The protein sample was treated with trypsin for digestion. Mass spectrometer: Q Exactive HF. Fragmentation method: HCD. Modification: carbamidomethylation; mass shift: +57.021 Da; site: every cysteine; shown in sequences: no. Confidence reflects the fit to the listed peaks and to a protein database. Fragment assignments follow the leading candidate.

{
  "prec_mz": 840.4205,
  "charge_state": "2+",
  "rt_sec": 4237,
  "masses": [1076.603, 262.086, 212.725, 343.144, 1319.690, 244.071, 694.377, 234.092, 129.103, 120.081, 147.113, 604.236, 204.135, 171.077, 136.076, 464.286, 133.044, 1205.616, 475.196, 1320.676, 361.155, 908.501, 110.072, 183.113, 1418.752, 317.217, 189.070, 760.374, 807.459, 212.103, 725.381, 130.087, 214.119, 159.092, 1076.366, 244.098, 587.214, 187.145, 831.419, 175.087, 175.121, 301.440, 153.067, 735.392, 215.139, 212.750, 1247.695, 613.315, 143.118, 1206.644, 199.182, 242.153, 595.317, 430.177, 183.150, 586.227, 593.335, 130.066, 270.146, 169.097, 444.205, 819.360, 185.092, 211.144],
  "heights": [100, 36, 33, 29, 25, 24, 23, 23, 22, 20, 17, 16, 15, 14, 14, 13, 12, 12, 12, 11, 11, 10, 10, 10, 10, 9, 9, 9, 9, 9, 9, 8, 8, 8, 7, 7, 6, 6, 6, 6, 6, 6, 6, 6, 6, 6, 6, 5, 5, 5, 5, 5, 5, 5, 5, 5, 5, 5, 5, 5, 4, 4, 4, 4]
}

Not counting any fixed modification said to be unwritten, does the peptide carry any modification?
No, none to report.

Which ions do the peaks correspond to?
y1+ 147.113
y2+ 204.135
y3+ 317.217
y4+ 464.286
y5+ 593.335
y6+ 694.377
y7+ 807.459
y8+ 908.501
y10+ 1076.603
y12+ 1319.690
y13+ 1418.752
b2+ 262.086
b3+ 361.155
b4+ 475.196
b5+ 604.236
y1-H2O+ 129.103
y1-NH3+ 130.087
b2-H2O+ 244.071
b3-H2O+ 343.144
b5-H2O+ 586.227
b5-NH3+ 587.214
a1+ 133.044
a2+ 234.092
precursor-H2O++ 831.419
internal PA 169.097
internal TL-CO 187.145
internal VN 214.119
internal TL 215.139
internal PAT 270.146
internal TVNE 444.205
internal PATLTE 613.315
Imm-F 120.081

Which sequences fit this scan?
CTVNEPATLTEFLGK [0.99]

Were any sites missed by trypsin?
The peptide contains none.